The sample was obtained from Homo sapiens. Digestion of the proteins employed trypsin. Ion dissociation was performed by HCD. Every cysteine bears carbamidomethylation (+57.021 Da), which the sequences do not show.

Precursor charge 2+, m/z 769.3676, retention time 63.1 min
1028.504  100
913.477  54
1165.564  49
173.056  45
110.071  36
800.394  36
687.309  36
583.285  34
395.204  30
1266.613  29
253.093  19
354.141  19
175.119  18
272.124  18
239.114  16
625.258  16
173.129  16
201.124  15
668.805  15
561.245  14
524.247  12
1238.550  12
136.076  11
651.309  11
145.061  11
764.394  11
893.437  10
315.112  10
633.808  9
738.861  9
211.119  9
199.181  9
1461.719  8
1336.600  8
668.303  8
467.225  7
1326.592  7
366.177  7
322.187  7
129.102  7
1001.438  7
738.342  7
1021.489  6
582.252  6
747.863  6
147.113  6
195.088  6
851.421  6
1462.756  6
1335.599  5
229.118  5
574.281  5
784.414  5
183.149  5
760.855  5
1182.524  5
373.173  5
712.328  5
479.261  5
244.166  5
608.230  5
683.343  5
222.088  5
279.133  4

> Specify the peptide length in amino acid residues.
Number of residues: 12.

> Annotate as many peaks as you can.
y8 = 1028.50 | y7 = 913.48 | y9 = 1165.56 | b1 = 173.06 | imm(H) = 110.07 | y6 = 800.39 | y5 = 687.31 | y9(2+) = 583.29 | y3 = 395.20 | y10 = 1266.61 | internal HD = 253.09 | internal THD = 354.14 | y1 = 175.12 | b2 = 272.12 | internal TH = 239.11 | b5 = 625.26 | internal VT-CO = 173.13 | internal VT = 201.12 | y4 = 524.25 | imm(Y) = 136.08 | a1 = 145.06 | y10(2+) = 633.81 | internal TH-CO = 211.12 | internal THDL = 467.23 | internal HDL = 366.18 | b6 = 738.34 | b7 = 851.42 | internal DL = 229.12 | y9-H2O(2+) = 574.28 | parent-NH3(2+) = 760.86 | b3 = 373.17 | internal HDLL = 479.26 | y11(2+) = 683.34

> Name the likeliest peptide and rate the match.
[+43.0058]-EVTHDLLYEGYR
Posterior probability: 0.99
Close rivals: none in contention

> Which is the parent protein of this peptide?
Septin-1 (SEPTIN1, Q8WYJ6), residues 284 to 295.

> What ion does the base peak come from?
The peak at m/z 1028.504 comes from y8, that is, the last 8 residues (DLLYEGYR), charge 1+.

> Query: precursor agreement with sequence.
The deviation from the calculated m/z of 769.3677 is -0.1 ppm.